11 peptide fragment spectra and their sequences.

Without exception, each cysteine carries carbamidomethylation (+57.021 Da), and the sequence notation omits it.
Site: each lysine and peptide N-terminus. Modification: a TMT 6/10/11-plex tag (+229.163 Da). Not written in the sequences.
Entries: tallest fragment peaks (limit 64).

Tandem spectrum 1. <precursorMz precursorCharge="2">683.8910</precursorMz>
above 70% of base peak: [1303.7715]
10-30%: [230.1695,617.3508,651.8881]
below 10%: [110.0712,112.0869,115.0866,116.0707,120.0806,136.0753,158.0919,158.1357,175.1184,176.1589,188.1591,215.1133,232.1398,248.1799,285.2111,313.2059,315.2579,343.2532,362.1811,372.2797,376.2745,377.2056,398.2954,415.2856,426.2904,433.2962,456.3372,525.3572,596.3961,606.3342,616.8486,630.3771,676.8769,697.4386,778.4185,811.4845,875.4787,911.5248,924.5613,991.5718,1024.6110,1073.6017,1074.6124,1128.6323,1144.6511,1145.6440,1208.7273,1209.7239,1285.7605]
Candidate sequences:
#1 M[Oxidation]LVATNLFGR - 0.90
Calculated monoisotopic mass: 1365.7641 Da
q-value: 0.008
Peak identities: imm(R-NH3) = 112.0869, imm(F) = 120.0806, y1-NH3 = 158.0919, y1 = 175.1184, y2-NH3 = 215.1133, tag ion = 230.1695, y2 = 232.1398, y3-NH3 = 362.1811, b1 = 377.2056, b2-CH4SO = 426.2904, b3-CH4SO = 525.3572, b4-CH4SO = 596.3961, y5 = 606.3342, p-CH4SO²⁺ = 651.8881, b5-CH4SO = 697.4386, y7 = 778.4185, b6-CH4SO = 811.4845, b6 = 875.4787

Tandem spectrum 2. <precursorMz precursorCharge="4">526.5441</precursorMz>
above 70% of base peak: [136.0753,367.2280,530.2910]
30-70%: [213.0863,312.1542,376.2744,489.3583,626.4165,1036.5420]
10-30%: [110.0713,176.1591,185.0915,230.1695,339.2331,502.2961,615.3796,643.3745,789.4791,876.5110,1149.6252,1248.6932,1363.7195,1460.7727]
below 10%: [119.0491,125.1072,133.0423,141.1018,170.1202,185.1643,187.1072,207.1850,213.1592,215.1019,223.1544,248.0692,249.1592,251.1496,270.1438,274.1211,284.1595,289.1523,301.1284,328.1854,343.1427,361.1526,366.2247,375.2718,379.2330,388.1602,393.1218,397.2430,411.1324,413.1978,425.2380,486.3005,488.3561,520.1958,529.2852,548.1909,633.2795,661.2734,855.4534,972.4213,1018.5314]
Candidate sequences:
#1 HYLPDVICSYHLK - 0.99
Calculated monoisotopic mass: 2102.1389 Da
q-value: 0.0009
Peak identities: imm(H) = 110.0713, imm(C(cam)) = 133.0423, imm(Y) = 136.0753, int PD-CO = 185.0915, int VI-CO = 185.1643, int DV-CO = 187.1072, int PD = 213.0863, int VI = 213.1592, int DV = 215.1019, int HL-CO = 223.1544, tag ion = 230.1695, int CS = 248.0692, int HL = 251.1496, int IC = 274.1211, int YH = 301.1284, int PDV = 312.1542, int DVI = 328.1854, a1 = 339.2331, int ICS-H2O = 343.1427, int ICS = 361.1526, b1 = 367.2280, y1 = 376.2744, int SYH = 388.1602, int CSY-H2O = 393.1218, int CSY = 411.1324, int LPDV = 425.2380, y2 = 489.3583, a2 = 502.2961, b2 = 530.2910, int CSYH = 548.1909, a3 = 615.3796, y3 = 626.4165, b3 = 643.3745, y4 = 789.4791, b5 = 855.4534, y5 = 876.5110, y6-H2O = 1018.5314, y6 = 1036.5420, y7 = 1149.6252, y8 = 1248.6932, y9 = 1363.7195, y10 = 1460.7727

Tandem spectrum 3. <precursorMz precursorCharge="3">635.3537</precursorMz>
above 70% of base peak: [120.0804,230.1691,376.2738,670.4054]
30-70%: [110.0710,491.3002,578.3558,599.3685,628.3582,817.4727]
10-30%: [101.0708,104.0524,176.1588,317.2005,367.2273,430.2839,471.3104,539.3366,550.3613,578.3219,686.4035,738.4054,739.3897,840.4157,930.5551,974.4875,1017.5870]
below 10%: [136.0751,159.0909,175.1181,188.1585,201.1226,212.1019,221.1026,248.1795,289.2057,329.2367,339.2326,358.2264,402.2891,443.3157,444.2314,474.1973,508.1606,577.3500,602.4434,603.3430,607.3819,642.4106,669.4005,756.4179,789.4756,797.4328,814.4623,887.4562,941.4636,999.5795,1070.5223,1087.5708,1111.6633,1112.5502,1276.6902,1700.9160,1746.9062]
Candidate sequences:
#1 AGIQAFLSMQHDK - 0.99
Calculated monoisotopic mass: 1903.0391 Da
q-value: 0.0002
Peak identities: imm(Q) = 101.0708, imm(M) = 104.0524, imm(H) = 110.0710, imm(F) = 120.0804, int LS = 201.1226, tag ion = 230.1691, b2 = 358.2264, y1 = 376.2738, a3 = 443.3157, y5²⁺ = 444.2314, b3 = 471.3104, y2 = 491.3002, b4 = 599.3685, y3 = 628.3582, a5 = 642.4106, b5 = 670.4054, y4-H2O = 738.4054, y4-NH3 = 739.3897, y4 = 756.4179, a6 = 789.4756, b6 = 817.4727, y5 = 887.4562, b7 = 930.5551, y6 = 974.4875, b8-H2O = 999.5795, b8 = 1017.5870, y7 = 1087.5708, b10 = 1276.6902

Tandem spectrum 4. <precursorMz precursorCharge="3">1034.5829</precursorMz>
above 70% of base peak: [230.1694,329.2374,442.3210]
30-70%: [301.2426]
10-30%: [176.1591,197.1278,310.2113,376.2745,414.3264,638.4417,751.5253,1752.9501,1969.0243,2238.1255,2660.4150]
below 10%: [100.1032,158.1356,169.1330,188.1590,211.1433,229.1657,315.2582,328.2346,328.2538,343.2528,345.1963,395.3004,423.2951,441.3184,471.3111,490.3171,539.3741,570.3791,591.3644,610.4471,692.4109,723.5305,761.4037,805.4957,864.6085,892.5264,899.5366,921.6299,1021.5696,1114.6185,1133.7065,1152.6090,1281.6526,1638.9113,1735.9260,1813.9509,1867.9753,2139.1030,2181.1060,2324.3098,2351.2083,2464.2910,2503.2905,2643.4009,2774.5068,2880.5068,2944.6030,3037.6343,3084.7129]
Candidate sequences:
#1 VIPVLIGPDTDNKEMESLTTNK - 0.99
Calculated monoisotopic mass: 3100.7298 Da
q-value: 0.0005
Peak identities: int PV-CO = 169.1330, int PV = 197.1278, int IP = 211.1433, tag ion = 230.1694, a1 = 301.2426, int IPV = 310.2113, b1 = 329.2374, y1 = 376.2745, a2 = 414.3264, int IPVL = 423.2951, b2 = 442.3210, y2 = 490.3171, b3 = 539.3741, y3 = 591.3644, a4 = 610.4471, b4 = 638.4417, y4 = 692.4109, a5 = 723.5305, b5 = 751.5253, y5 = 805.4957, b6 = 864.6085, y6 = 892.5264, b7 = 921.6299, y7 = 1021.5696, b9 = 1133.7065, y8 = 1152.6090, y9 = 1281.6526, y10 = 1638.9113, y11-NH3 = 1735.9260, y11 = 1752.9501, y12 = 1867.9753, y13 = 1969.0243, y15 = 2181.1060, y16 = 2238.1255, y17 = 2351.2083, y18 = 2464.2910, y20-NH3 = 2643.4009, y20 = 2660.4150

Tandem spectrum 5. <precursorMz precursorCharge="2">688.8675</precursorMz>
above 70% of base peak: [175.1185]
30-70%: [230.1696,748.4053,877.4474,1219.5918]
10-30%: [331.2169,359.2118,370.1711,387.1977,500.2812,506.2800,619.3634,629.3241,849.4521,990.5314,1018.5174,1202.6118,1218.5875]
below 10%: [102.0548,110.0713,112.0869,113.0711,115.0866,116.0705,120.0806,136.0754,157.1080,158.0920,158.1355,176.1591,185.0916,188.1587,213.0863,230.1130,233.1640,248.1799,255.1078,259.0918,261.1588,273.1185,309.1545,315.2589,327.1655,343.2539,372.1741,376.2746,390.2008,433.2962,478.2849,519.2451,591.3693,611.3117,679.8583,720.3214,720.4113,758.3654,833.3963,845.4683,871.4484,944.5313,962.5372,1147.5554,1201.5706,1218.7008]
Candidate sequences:
#1 EFLEEIPDR - 0.99
Calculated monoisotopic mass: 1375.7186 Da
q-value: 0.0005
Peak identities: imm(E) = 102.0548, imm(R-NH3) = 112.0869, imm(F) = 120.0806, y1-H2O = 157.1080, y1-NH3 = 158.0920, y1 = 175.1185, int PD-CO = 185.0916, int PD = 213.0863, tag ion = 230.1696, int FL-CO = 233.1640, int EE = 259.0918, int FL = 261.1588, y2-NH3 = 273.1185, a1 = 331.2169, b1 = 359.2118, y3-NH3 = 370.1711, int LEE = 372.1741, y3 = 387.1977, int FLE = 390.2008, a2 = 478.2849, y4 = 500.2812, b2 = 506.2800, int FLEE = 519.2451, a3 = 591.3693, y5-H2O = 611.3117, b3 = 619.3634, y5 = 629.3241, p-H2O²⁺ = 679.8583, a4 = 720.4113, b4 = 748.4053, y6 = 758.3654, a5 = 849.4521, y7 = 871.4484, b5 = 877.4474, a6 = 962.5372, b6 = 990.5314, y8 = 1018.5174, b8 = 1202.6118

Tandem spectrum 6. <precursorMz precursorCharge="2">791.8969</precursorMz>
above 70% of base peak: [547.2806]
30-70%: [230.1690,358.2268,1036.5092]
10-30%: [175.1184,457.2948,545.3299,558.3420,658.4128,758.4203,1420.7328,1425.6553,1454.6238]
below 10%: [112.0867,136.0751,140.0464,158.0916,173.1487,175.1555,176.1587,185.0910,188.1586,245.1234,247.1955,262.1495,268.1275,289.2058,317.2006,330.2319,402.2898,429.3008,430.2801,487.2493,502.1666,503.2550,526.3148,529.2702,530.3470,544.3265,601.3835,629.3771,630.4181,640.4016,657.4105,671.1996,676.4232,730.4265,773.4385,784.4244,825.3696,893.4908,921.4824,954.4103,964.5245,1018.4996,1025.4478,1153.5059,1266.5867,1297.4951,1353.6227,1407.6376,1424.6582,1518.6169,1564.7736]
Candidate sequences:
#1 SLQAEYDPSTSR - 0.99
Calculated monoisotopic mass: 1581.7838 Da
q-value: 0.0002
Peak identities: imm(R-NH3) = 112.0867, imm(Y) = 136.0751, y1-NH3 = 158.0916, y1 = 175.1184, int PS = 185.0910, tag ion = 230.1690, y2-NH3 = 245.1234, y2 = 262.1495, a1 = 289.2058, b1 = 317.2006, a2 = 402.2898, b2 = 430.2801, y5-H2O = 529.2702, a3 = 530.3470, y5 = 547.2806, b3 = 558.3420, a4 = 601.3835, b4 = 629.3771, a5 = 730.4265, b5 = 758.4203, y7 = 825.3696, a6 = 893.4908, b6 = 921.4824, y8 = 954.4103, b7-H2O = 1018.4996, y9 = 1025.4478, b7 = 1036.5092, y10 = 1153.5059, y11 = 1266.5867

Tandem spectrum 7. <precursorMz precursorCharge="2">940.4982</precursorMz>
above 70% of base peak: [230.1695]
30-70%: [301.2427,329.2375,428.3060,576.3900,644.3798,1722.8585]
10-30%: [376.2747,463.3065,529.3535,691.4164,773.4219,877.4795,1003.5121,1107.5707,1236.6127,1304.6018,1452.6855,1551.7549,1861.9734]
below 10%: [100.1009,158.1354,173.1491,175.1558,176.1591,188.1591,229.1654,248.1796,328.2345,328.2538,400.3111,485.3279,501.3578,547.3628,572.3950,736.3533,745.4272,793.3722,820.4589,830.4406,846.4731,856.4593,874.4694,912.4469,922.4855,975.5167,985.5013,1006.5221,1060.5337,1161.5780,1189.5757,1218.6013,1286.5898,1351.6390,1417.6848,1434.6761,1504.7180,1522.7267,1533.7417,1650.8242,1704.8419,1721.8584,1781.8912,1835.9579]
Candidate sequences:
#1 VVTDETEGEDLSK - 0.99
Calculated monoisotopic mass: 1878.9828 Da
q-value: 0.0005
Peak identities: tag ion = 230.1695, a1 = 301.2427, b1 = 329.2375, y1 = 376.2747, a2 = 400.3111, b2 = 428.3060, y2 = 463.3065, a3 = 501.3578, b3 = 529.3535, y3 = 576.3900, b4 = 644.3798, y4 = 691.4164, a5 = 745.4272, b5 = 773.4219, y5 = 820.4589, a6 = 846.4731, b6-H2O = 856.4593, b6 = 874.4694, y6 = 877.4795, a7 = 975.5167, b7-H2O = 985.5013, b7 = 1003.5121, y7 = 1006.5221, b8 = 1060.5337, y8 = 1107.5707, a9 = 1161.5780, b9 = 1189.5757, y9-H2O = 1218.6013, y9 = 1236.6127, b10-H2O = 1286.5898, b10 = 1304.6018, y10 = 1351.6390, b11 = 1417.6848, y11-H2O = 1434.6761, y11 = 1452.6855, b12 = 1504.7180, y12-H2O = 1533.7417, y12 = 1551.7549

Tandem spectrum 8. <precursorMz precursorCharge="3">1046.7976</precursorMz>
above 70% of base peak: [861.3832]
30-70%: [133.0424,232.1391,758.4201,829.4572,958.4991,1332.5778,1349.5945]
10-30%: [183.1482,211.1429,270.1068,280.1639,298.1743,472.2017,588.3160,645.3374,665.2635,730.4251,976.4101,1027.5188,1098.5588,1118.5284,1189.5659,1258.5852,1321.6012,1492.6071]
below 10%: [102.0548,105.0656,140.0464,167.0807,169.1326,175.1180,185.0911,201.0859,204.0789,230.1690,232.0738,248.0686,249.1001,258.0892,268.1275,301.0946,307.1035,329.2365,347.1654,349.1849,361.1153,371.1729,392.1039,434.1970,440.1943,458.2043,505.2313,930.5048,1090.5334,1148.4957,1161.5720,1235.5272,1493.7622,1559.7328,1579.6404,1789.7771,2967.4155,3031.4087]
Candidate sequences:
#1 VGSDGIAECACPLSCPSTADPVCASDGR - 0.99
Calculated monoisotopic mass: 3137.3725 Da
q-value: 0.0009
Peak identities: imm(E) = 102.0548, imm(C(cam)) = 133.0424, int PS-H2O = 167.0807, y1 = 175.1180, int PL-CO = 183.1482, int PS = 185.0911, int AE = 201.0859, int CA-CO = 204.0789, int PL = 211.1429, tag ion = 230.1690, int CA = 232.0738, y2 = 232.1391, int SC = 248.0686, int CP = 258.0892, int PLS-H2O = 280.1639, int PLS = 298.1743, b1 = 329.2365, y3 = 347.1654, int AEC = 361.1153, int CPL = 371.1729, int CAC = 392.1039, y4 = 434.1970, int CPLS = 458.2043, int PSTAD = 472.2017, y5 = 505.2313, b4 = 588.3160, b5 = 645.3374, y6 = 665.2635, a6 = 730.4251, b6 = 758.4201, b7 = 829.4572, y8 = 861.3832, a8 = 930.5048, b8 = 958.4991, y9 = 976.4101, a9 = 1090.5334, b9 = 1118.5284, y11 = 1148.4957, a10 = 1161.5720, b10 = 1189.5659, y12 = 1235.5272, a11 = 1321.6012, y13 = 1332.5778, b11 = 1349.5945, y14 = 1492.6071, b13 = 1559.7328, y15 = 1579.6404, y17 = 1789.7771

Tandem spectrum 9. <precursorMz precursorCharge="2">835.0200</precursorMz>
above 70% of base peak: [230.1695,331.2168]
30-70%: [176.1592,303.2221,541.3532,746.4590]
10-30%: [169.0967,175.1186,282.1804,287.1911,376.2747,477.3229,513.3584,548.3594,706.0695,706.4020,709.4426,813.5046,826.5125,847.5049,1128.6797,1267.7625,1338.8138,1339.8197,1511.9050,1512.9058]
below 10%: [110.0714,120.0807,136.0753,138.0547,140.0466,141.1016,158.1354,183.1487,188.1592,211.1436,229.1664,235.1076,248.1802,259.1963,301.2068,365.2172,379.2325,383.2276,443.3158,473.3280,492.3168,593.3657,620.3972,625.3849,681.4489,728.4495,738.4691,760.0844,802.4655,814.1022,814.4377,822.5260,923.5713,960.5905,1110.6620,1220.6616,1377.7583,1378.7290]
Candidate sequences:
#1 TPLPALTPTATK - 0.99
Calculated monoisotopic mass: 1668.0228 Da
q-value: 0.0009
Peak identities: int PA-CO = 141.1016, int PA = 169.0967, int PL-CO = 183.1487, int PL = 211.1436, tag ion = 230.1695, int LPA = 282.1804, a1 = 303.2221, b1 = 331.2168, y1 = 376.2747, int PLPA = 379.2325, int PALT = 383.2276, y2 = 477.3229, int PLPAL = 492.3168, a3 = 513.3584, b3 = 541.3532, y3 = 548.3594, int PLPALT = 593.3657, b4-H2O = 620.3972, a5 = 681.4489, b5 = 709.4426, y5-H2O = 728.4495, y5 = 746.4590, b6 = 822.5260, y6 = 847.5049, b7 = 923.5713, y7 = 960.5905, y9-H2O = 1110.6620, y9 = 1128.6797, y11 = 1338.8138

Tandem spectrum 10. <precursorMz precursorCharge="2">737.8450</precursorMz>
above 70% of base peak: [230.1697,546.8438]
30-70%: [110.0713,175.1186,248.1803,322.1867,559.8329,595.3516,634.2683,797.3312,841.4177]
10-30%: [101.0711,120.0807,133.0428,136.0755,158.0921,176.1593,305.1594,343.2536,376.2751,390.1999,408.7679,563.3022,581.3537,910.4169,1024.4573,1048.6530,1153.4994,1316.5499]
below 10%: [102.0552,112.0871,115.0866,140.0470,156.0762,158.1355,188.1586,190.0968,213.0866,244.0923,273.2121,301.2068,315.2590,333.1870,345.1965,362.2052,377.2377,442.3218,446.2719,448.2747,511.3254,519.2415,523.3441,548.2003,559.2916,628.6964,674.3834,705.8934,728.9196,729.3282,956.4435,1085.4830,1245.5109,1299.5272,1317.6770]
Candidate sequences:
#1 CEDYINEFR - 0.99
Calculated monoisotopic mass: 1473.6761 Da
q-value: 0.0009
Peak identities: imm(E) = 102.0552, imm(R-NH3) = 112.0871, imm(F) = 120.0807, imm(C(cam)) = 133.0428, imm(Y) = 136.0755, y1-NH3 = 158.0921, y1 = 175.1186, tag ion = 230.1697, y2-NH3 = 305.1594, y2 = 322.1867, a1 = 362.2052, b1 = 390.1999, b2 = 519.2415, b3 = 634.2683, p-NH3²⁺ = 729.3282, b4 = 797.3312, y6 = 841.4177, b5 = 910.4169, y7 = 956.4435, b6 = 1024.4573, y8 = 1085.4830, b7 = 1153.4994

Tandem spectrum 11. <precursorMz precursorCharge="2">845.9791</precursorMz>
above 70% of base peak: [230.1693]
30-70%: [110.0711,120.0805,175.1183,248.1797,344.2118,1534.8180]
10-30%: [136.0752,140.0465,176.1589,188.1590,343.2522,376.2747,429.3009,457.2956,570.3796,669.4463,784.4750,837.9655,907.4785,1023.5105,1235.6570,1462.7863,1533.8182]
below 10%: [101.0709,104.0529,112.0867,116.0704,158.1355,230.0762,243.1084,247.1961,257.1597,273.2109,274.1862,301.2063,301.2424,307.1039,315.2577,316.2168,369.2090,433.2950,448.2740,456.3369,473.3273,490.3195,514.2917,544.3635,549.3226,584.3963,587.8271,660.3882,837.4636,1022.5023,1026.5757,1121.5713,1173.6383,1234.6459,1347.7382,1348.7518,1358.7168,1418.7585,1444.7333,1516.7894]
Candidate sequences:
#1 NILVDNQFMIVR - 0.99
Calculated monoisotopic mass: 1689.9439 Da
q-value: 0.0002
Peak identities: imm(Q) = 101.0709, imm(M) = 104.0529, imm(R-NH3) = 112.0867, imm(F) = 120.0805, y1 = 175.1183, tag ion = 230.1693, y2-NH3 = 257.1597, y2 = 274.1862, a1 = 316.2168, b1 = 344.2118, a2 = 429.3009, b2 = 457.2956, b3 = 570.3796, b4 = 669.4463, b5 = 784.4750, p-NH3²⁺ = 837.4636, y7 = 907.4785, y8 = 1022.5023, b7 = 1026.5757, y9 = 1121.5713, b8 = 1173.6383, y10 = 1234.6459, y11 = 1347.7382

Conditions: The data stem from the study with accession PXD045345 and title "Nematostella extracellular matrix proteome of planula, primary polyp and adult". This one is from Nematostella vectensis. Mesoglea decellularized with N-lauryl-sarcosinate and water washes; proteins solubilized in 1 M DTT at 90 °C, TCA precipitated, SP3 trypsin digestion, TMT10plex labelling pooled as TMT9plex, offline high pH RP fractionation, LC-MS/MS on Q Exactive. Enzyme: trypsin. What were the spectra measured on? Q Exactive.